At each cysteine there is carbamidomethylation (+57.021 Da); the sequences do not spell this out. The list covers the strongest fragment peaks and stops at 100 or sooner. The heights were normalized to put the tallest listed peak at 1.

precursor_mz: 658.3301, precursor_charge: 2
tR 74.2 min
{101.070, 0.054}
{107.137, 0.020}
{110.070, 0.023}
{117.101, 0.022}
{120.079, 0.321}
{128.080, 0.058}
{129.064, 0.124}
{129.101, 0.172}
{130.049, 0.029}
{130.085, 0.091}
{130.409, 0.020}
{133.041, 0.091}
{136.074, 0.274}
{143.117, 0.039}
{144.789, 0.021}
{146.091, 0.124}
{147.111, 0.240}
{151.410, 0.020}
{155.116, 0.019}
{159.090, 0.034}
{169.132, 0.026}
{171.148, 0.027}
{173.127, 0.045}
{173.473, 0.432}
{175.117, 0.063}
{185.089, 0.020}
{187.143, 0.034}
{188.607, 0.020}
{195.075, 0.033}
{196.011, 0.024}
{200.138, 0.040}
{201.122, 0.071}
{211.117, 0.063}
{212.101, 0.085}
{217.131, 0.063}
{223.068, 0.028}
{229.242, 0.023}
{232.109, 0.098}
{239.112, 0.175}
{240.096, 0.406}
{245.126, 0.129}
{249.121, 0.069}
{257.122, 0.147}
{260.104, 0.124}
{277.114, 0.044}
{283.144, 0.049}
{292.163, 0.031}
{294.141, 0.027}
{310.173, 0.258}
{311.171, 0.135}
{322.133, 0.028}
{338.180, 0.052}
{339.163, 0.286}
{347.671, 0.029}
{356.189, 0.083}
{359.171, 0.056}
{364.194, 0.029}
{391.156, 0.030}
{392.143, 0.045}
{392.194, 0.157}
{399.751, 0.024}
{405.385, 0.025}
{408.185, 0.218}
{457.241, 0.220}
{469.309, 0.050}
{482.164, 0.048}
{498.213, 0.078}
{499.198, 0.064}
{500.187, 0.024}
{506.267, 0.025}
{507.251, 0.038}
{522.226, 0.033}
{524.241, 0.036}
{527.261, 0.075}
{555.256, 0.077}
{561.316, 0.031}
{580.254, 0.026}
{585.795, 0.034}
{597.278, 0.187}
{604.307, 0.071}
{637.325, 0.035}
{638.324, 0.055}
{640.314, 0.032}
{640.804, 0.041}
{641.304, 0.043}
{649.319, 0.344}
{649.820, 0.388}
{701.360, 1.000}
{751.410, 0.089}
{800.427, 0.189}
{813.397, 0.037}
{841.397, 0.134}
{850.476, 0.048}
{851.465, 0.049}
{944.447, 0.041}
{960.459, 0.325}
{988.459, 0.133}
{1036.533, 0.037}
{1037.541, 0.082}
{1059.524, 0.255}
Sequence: QQVCVPFFYK
Reliability: 0.99
Modifications: only the fixed ones; Precursor mass error: +2.0 ppm; Matched intensity: 67%; Cleavages seen: 8 of 9; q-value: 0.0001; Taxon: Labeo rohita; Measured neutral mass: 1314.646 Da; Order not fixed by the main ion series: none
Fragment annotation: 101.070 is a1; 120.079 is imm(F); 129.101 is y1-H2O; 130.085 is y1-NH3; 133.041 is imm(C(cam)); 136.074 is imm(Y); 147.111 is y1; 217.131 is internal-PF-CO; 232.109 is internal-VC-CO; 239.112 is b2-H2O; 240.096 is b2-NH3; 245.126 is internal-PF; 257.122 is b2; 260.104 is internal-VC; 292.163 is y2-H2O; 310.173 is y2; 338.180 is b3-H2O; 339.163 is b3-NH3; 356.189 is b3; 359.171 is internal-VCV; 392.194 is internal-PFF; 457.241 is y3; 498.213 is b4-H2O; 499.198 is b4-NH3; 555.256 is internal-PFFY; 597.278 is b5-H2O; 604.307 is y4; 649.319 is precursor-H2O++; 649.820 is precursor-H2O++ iso1; 701.360 is y5; 800.427 is y6; 841.397 is b7-H2O; 960.459 is y7; 988.459 is b8-H2O; 1059.524 is y8

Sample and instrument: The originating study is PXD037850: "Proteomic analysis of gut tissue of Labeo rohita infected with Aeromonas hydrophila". Source species: Labeo rohita. The sample: material: intestine tissue; treatment: vehicle (PBS injection); time: 48 hours post infection. Proteins were subjected to digestion with trypsin. Setup: Orbitrap Fusion, HCD.